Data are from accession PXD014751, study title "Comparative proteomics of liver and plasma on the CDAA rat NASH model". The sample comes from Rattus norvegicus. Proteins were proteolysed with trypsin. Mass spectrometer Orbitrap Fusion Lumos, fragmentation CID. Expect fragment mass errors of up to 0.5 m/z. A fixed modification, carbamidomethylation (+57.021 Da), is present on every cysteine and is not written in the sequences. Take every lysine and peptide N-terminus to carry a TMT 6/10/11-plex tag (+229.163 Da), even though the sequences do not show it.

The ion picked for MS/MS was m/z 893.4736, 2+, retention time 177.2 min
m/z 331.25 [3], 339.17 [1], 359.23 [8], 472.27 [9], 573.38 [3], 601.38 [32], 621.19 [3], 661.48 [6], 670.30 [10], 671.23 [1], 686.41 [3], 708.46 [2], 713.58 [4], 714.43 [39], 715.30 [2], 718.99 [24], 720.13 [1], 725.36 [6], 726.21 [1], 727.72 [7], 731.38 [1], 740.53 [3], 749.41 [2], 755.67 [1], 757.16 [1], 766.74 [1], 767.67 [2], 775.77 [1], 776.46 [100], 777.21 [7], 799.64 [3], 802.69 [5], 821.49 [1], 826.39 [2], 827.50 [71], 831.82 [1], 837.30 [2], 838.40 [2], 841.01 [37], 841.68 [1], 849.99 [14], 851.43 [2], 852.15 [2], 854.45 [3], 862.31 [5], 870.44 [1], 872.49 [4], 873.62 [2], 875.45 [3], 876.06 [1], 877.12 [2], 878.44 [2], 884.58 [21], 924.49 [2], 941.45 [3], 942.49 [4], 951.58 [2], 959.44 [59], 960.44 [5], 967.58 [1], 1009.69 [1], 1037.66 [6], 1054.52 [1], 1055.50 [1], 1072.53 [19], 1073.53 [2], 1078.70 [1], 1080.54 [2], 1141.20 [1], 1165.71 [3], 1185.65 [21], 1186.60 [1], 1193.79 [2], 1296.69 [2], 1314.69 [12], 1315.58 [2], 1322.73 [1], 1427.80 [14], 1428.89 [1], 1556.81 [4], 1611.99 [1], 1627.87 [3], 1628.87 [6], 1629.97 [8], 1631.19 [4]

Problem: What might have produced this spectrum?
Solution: ELEIIPLQRDDES, confident

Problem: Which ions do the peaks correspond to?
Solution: a(1) at 331.25 | b(1) at 359.23 | b(2) at 472.27 | a(3) at 573.38 | b(3) at 601.38 | y(5) at 621.19 | b(9)^2 at 661.48 | a(4) at 686.41 | b(4) at 714.43 | b(4)+i at 715.30 | b(10)^2 at 718.99 | b(11)^2 at 776.46 | a(5) at 799.64 | b(5) at 827.50 | b(12)^2 at 841.01 | y(7) at 862.31 | prec-H2O^2 at 884.58 | y(8)-H2O at 941.45 | y(8)-NH3 at 942.49 | y(8) at 959.44 | y(8)+i at 960.44 | b(7) at 1037.66 | y(9) at 1072.53 | y(9)+i at 1073.53 | b(8) at 1165.71 | y(10) at 1185.65 | y(10)+i at 1186.60 | y(11)-H2O at 1296.69 | y(11) at 1314.69 | y(11)+i at 1315.58 | y(12) at 1427.80 | y(12)+i at 1428.89

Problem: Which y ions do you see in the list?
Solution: y5, y7, y8, y9, y10, y11 and y12.

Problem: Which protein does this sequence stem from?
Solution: Inositol monophosphatase 1 (Impa1, P97697), residues 265 to 277.

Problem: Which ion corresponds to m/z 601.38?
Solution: The peak at m/z 601.38 belongs to b(3), i.e. the first 3 residues (ELE), charge 1+.